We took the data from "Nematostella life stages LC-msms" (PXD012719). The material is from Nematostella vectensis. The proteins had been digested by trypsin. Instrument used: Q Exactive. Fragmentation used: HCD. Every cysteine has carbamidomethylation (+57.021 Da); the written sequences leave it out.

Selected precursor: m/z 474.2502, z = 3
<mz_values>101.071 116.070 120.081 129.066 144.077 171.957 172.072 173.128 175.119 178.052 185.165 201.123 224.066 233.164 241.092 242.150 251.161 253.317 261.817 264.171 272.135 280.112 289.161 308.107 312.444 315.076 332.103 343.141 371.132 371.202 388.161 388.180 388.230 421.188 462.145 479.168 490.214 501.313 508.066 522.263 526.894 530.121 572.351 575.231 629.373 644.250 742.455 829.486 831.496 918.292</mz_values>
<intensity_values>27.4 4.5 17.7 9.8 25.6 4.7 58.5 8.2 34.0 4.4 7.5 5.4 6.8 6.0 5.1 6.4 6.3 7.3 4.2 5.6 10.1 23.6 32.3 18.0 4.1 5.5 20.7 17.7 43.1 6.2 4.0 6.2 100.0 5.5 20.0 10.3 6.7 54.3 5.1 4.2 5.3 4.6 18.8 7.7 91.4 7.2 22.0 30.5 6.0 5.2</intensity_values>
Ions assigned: y_1 +R (175.119) | y_2 +N (289.161) | y_3 +V (388.230) | y_4 +L (501.313) | y_4^2 (251.161) | y_5 +A (572.351) | y_6 +G (629.373) | y_7 +L (742.455) | y_8 +S (829.486) | b_1 +(carb)-Q (172.072) | b_2 +C (332.103) | b_3 +F (479.168) | y_2-NH3 (272.135) | y_3-NH3 (371.202) | b_2-NH3 (315.076) | b_3-NH3 (462.145) | b_4-NH3 (575.231) | a_1 (144.077) | internal GA (129.066) | internal LS-CO (173.128) | internal LS (201.123) | internal LGA (242.150) | internal CF-CO (280.112) | internal CF (308.107) | internal CFL (421.188) | Imm-Q (101.071) | Imm-F (120.081)
Suggested sequence: (carb)-QCFLSLGALVNR
Probability: 80%
Precursor neutral mass: 1419.729 Da